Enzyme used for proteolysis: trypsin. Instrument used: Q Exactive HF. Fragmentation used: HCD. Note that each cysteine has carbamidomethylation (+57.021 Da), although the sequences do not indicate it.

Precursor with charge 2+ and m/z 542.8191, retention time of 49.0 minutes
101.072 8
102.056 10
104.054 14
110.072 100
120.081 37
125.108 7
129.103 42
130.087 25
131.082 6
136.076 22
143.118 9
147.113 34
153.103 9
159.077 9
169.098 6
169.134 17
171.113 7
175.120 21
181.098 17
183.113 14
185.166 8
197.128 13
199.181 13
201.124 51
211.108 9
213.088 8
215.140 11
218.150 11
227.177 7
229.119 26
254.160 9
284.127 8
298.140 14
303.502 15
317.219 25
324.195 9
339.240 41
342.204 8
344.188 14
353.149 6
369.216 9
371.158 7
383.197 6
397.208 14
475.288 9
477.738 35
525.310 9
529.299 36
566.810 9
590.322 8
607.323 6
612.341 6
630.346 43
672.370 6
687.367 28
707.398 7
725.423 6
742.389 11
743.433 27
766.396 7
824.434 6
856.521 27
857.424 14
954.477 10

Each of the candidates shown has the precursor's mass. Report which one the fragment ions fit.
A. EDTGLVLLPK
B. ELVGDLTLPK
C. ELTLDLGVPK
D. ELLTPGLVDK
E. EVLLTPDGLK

It is E, EVLLTPDGLK. Matches among the b and y ions: 1 for A, 3 for B, 3 for C, 1 for D and 8 for E.

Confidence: 0.99
Ion assignments: 147.113 [y1], 317.219 [y3], 529.299 [y5], 630.346 [y6], 743.433 [y7], 856.521 [y8], 229.119 [b2], 342.204 [b3], 129.103 [y1-H2O], 130.087 [y1-NH3], 612.341 [y6-H2O], 725.423 [y7-H2O], 211.108 [b2-H2O], 324.195 [b3-H2O], 102.056 [a1], 201.124 [a2], 371.158 [int TPDG]